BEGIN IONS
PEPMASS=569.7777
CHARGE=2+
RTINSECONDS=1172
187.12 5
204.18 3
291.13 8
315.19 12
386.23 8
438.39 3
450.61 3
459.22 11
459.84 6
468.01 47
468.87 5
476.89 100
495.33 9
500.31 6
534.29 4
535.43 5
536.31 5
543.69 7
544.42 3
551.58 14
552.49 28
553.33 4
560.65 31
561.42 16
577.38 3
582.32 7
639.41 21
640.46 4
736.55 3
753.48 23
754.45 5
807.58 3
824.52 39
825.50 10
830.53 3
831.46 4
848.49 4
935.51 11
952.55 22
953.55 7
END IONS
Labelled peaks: 204.18 (y2), 291.13 (y3), 438.39 (y4), 495.33 (y5), 582.32 (y6), 639.41 (y7), 753.48 (y8), 824.52 (y9), 952.55 (y10), 476.89 (y10^2+), 315.19 (b3), 386.23 (b4), 500.31 (b5), 848.49 (b9), 935.51 (b10), 468.01 (y10-H2O^2+), 830.53 (b9-H2O), 831.46 (b9-NH3), 560.65 (precursor-H2O^2+), 640.46 (y7 M+1), 754.45 (y8 M+1), 825.50 (y9 M+1), 953.55 (y10 M+1)
Suggested sequence: SVQANGSGFSGK
Match confidence: 99%
Modified residues: none; Elemental formula: C47H75N15O18; Calculated mass: 1137.5415 Da; Precursor mass error: -0.5 ppm; Bonds covered: 9 of 11; Species: Butyrivibrio fibrisolvens

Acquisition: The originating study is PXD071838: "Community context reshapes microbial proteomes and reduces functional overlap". Proteolysis was carried out with trypsin. Precursor fragmentation: CID. The fragment scans are low resolution (about ±0.5 m/z).